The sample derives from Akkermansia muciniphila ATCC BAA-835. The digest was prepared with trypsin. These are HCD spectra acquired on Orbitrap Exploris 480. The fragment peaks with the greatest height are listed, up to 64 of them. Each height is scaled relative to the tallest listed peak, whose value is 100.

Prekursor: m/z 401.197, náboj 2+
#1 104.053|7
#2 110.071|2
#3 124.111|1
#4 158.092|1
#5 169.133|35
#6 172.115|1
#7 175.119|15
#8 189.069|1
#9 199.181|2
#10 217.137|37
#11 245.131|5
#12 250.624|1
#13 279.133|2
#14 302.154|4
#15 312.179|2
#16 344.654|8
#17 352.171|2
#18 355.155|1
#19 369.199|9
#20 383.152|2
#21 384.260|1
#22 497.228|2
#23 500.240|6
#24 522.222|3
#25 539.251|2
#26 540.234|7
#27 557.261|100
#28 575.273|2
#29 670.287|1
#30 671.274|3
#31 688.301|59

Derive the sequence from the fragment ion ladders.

Taking the precursor at m/z 401.197 with its charge of 2+, we get a neutral mass of 800.379 Da.

From a start of water plus a proton (19.018), the y ions read from the C-terminal end:
y1 175.119: +156.101 = R
y2 312.179: +137.060 = H
y3 369.199: +57.020 = G
y4 500.240: +131.041 = M
y5 557.261: +57.021 = G
y6 688.301: +131.040 = M
The last y ion falls 113.09 short of MH+, which corresponds to L/I

We read the b series from the N-terminus, starting from a proton (1.007):
b2 245.131: +244.124 = possibly F + P, or L/I + M
b3 302.154: +57.023 = G

The match is IMGMGHR (calculated mass 800.379 Da). The steps do not tell L from I, so the letters chosen there are not shown by the ladders.

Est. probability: 99%
Ion assignments:
imm. M: 104.053
imm. H: 110.071
y1-17: 158.092
y1: 175.119
internal MG: 189.069
a2: 217.137
b2: 245.131
y4^2: 250.624
y5^2: 279.133
b3: 302.154
y2: 312.179
y6^2: 344.654
y3-17: 352.171
y3: 369.199
internal GMGH: 383.152
y4: 500.240
y5-17: 540.234
y5: 557.261
y6-17: 671.274
y6: 688.301